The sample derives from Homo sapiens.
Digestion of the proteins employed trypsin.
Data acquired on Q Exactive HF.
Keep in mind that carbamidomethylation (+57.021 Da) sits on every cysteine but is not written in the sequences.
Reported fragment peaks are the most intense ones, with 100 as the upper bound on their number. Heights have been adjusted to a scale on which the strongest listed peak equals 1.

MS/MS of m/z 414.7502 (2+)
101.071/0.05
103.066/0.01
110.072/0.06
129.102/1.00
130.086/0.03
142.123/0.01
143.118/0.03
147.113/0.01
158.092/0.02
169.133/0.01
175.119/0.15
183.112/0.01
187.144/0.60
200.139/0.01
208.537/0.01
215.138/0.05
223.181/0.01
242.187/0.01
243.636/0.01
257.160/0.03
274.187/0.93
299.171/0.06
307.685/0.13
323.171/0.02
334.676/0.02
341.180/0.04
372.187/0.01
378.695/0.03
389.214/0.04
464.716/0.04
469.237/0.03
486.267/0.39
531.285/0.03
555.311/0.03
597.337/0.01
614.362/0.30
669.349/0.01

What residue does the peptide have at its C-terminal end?
The residue is arginine (R).

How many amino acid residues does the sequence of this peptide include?
7 residues long.

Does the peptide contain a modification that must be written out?
No, none.

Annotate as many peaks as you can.
* 175.119 = y1
* 274.187 = y2
* 389.214 = y3
* 486.267 = y4
* 243.636 = y4 2+
* 614.362 = y5
* 307.685 = y5 2+
* 215.138 = b2
* 555.311 = b5
* 158.092 = y1-NH3
* 257.160 = y2-NH3
* 372.187 = y3-NH3
* 469.237 = y4-NH3
* 597.337 = y5-NH3
* 299.171 = y5-NH3 2+
* 187.144 = a2
* 242.187 = int(IK)
* 341.180 = int(KPD)

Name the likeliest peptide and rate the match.
TIKPDVR (99%)

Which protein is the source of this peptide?
Fibronectin (FN1, P02751), residues 1951 to 1957.

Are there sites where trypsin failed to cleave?
Zero missed sites.

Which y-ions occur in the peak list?
y1, y2, y3, y4 and y5.

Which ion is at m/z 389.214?
The ion y3 gives the peak at m/z 389.214; it corresponds to the last 3 residues (DVR), charge 1+.